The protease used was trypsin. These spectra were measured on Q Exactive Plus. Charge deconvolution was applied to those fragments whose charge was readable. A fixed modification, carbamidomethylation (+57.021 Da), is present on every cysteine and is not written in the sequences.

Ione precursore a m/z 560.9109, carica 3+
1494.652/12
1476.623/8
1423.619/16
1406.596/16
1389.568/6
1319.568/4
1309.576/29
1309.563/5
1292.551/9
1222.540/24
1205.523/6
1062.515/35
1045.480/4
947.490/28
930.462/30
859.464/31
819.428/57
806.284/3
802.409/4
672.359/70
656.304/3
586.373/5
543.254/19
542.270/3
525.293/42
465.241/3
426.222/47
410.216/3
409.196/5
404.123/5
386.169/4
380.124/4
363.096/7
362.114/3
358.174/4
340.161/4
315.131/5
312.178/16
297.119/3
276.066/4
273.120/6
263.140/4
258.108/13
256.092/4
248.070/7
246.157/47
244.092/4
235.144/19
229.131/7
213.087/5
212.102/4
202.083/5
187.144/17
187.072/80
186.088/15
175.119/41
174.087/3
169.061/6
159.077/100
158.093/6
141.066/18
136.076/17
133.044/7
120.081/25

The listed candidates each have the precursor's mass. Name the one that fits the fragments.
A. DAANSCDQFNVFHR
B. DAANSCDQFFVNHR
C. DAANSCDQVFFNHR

Option B.

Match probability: 0.99
Identified fragments: [(120.081, "immonium F"), (133.044, "immonium C(cam)"), (158.093, "y1-NH3"), (159.077, "a2"), (169.061, "b2-H2O"), (174.087, "internal-NS-CO"), (175.119, "y1"), (186.088, "internal-AN"), (187.072, "b2"), (202.083, "internal-NS"), (244.092, "internal-DQ"), (248.070, "internal-SC"), (258.108, "b3"), (273.120, "internal-ANS"), (276.066, "internal-CD"), (312.178, "y2"), (362.114, "internal-NSC"), (363.096, "internal-SCD"), (404.123, "internal-CDQ"), (409.196, "y3-NH3"), (410.216, "y6²⁺"), (426.222, "y3"), (525.293, "y4"), (672.359, "y5"), (802.409, "y6-NH3"), (819.428, "y6"), (930.462, "y7-NH3"), (947.490, "y7"), (1045.480, "y8-NH3"), (1062.515, "y8"), (1205.523, "y9-NH3"), (1222.540, "y9"), (1292.551, "y10-NH3"), (1309.576, "y10"), (1406.596, "y11-NH3"), (1423.619, "y11"), (1494.652, "y12")]